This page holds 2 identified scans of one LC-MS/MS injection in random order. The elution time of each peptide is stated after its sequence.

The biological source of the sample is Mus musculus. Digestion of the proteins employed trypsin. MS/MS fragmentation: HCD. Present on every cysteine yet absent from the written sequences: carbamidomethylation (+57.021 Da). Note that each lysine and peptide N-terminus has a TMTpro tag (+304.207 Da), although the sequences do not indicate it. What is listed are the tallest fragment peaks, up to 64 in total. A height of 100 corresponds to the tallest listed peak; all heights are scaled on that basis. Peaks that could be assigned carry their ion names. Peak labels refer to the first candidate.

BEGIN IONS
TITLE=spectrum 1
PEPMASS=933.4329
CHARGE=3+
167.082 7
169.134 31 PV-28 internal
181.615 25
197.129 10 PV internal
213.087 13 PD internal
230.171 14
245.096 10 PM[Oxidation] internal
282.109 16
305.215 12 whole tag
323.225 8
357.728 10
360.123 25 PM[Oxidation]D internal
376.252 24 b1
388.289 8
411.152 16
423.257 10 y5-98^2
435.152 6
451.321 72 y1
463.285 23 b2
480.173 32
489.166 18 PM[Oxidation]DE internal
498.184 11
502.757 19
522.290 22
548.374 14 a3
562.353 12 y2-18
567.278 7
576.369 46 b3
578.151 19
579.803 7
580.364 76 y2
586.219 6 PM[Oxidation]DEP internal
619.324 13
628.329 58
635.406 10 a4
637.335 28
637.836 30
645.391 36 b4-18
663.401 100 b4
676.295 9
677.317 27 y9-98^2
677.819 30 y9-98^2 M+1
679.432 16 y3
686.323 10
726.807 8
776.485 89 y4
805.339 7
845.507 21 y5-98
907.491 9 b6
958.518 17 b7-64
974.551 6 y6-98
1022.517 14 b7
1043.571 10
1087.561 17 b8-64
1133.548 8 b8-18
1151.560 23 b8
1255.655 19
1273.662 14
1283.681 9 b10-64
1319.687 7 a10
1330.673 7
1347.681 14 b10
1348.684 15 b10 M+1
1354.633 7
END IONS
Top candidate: ASLSPM[Oxidation]DEPVPDS[Phospho]ES[Phospho]PVEK
Probability correct: 99%
Runners-up: none
Elution time: 50.6 minutes

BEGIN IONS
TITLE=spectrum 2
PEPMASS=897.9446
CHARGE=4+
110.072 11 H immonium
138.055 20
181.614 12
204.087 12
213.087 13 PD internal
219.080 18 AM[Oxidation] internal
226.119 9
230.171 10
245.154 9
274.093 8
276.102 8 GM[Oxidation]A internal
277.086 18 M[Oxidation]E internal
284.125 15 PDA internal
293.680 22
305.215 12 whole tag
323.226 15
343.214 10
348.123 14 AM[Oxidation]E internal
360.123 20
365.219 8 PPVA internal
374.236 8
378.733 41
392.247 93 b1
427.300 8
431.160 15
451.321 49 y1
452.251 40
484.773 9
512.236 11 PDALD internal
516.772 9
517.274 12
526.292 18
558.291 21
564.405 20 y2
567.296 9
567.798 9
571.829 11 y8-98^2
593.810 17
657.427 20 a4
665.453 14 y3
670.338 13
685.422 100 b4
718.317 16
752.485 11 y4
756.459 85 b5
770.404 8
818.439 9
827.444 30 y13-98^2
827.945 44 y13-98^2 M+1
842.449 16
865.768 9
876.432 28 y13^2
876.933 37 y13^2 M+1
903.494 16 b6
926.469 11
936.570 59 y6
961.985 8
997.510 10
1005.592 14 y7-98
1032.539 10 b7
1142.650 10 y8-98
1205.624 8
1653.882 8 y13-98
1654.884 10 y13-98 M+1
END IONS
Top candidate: SPPVAM[Oxidation]ETASTGM[Oxidation]AAVPDALDHS[Phospho]PSSTLK
Probability correct: 99%
Runners-up: none
Elution time: 59.9 minutes